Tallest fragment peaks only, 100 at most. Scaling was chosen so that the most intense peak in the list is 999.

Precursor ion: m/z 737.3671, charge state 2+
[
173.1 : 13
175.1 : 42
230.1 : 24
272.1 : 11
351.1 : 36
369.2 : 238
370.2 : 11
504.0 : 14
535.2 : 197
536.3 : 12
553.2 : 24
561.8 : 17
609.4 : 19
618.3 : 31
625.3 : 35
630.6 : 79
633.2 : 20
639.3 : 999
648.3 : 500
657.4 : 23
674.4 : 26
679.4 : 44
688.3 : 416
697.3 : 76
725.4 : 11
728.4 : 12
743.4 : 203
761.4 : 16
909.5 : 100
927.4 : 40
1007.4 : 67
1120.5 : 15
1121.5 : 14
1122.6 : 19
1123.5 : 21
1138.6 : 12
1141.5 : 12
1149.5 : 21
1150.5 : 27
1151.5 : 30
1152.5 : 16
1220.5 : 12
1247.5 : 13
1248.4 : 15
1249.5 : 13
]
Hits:
#1 (tmt)-SK(tmt)S(ph)PS(ph)PPR - 98%
PTMs: a TMT 6/10/11-plex tag on the N-terminus, a TMT 6/10/11-plex tag on K2, phosphorylation on S3 and phosphorylation on S5
Chemical formula: C52[13C]8H104N14[15N]2O22P2
Monoisotopic mass: 1472.7195 Da
Mass error: +0.1 ppm
Share of listed intensity explained: 35%
Backbone bonds with an ion: 4 of 7
Species: Homo sapiens
Residues whose order the peaks leave open: S1-K2, S3-S5
Annotation: {"175.1": "y1", "272.1": "y2", "351.1": "y3-H2O", "369.2": "y3", "370.2": "y3+i", "535.2": "y5-H3PO4", "657.4": "b2-NH3", "674.4": "b2", "688.3": "p-H3PO4(2+)", "743.4": "b3-H3PO4", "1007.4": "b5-H3PO4"}

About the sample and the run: The origin of the sample is Homo sapiens. Recorded for this sample: material: liver biopsy; clinical group: chronic hepatitis C virus infection; treatment: before and after direct-acting antiviral therapy mixed in TMT plex. These spectra were measured on Orbitrap Fusion. Low-resolution MS/MS; allow 0.5 m/z on fragment masses.